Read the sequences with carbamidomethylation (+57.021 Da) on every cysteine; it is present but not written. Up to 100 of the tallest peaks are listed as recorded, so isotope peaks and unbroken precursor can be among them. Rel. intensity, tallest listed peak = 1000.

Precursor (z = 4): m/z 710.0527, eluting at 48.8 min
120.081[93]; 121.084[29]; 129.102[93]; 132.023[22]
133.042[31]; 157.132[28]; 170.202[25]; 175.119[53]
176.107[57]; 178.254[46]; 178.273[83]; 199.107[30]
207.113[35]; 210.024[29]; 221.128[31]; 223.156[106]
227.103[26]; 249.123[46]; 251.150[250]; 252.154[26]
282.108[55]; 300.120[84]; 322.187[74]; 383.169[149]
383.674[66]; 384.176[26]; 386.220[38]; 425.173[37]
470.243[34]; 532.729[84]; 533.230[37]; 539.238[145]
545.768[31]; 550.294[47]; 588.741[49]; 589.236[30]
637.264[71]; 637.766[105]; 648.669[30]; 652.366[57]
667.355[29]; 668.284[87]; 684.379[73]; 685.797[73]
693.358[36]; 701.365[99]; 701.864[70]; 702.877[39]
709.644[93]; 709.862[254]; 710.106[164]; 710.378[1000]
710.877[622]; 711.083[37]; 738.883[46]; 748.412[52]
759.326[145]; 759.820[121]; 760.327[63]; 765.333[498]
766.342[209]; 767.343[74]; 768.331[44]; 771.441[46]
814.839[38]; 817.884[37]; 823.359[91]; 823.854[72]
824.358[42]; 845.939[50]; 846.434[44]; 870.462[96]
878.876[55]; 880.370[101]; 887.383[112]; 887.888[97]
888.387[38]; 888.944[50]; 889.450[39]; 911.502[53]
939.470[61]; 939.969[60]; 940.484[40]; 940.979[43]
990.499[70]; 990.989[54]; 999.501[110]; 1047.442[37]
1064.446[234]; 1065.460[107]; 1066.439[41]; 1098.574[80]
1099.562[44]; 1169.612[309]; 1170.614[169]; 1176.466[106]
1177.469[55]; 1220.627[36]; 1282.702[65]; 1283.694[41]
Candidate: SFCHEEKEEPPFQQPSDPEGCFR
Assignment confidence: confident
Molecular formula: C122H173N33O42S2
Error: -1.4 ppm
Matched intensity: 40%
Cleavages seen: 13 of 22
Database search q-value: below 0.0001
Taxon: Mus musculus
Observed mass: 2836.182 Da
Residues whose order the peaks leave open: S1-E8, P15-S16, G20-C21
Identified fragments:
imm(F)	120.081
imm(C(cam))	133.042
y1	175.119
int. EP-CO	199.107
a2	207.113
int. EP	227.103
int. PSD-H2O	282.108
int. PSD	300.120
y2	322.187
y6++	383.169
y6++ iso1	383.674
y6++ iso2	384.176
b10+++	425.173
int. PPFQ	470.243
y9++	532.729
y9++ iso1	533.230
y4	539.238
b9++	588.741
b10++	637.264
b10++ iso1	637.766
y5	668.284
b11++	685.797
b12++	759.326
b12++ iso1	759.820
b12++ iso2	760.327
y6	765.333
y6 iso1	766.342
y6 iso2	767.343
b13-NH3++	814.839
b13++	823.359
b13++ iso1	823.854
b13++ iso2	824.358
b14-NH3++	878.876
y7	880.370
b14++	887.383
b14++ iso1	887.888
b14++ iso2	888.387
b8	1047.442
y9	1064.446
b9	1176.466
b9 iso1	1177.469

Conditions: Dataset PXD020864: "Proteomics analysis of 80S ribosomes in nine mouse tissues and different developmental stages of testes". The biological material was derived from Mus musculus. Enzyme: trypsin. Fragmentation was carried out by HCD, with Orbitrap Fusion Lumos as the instrument.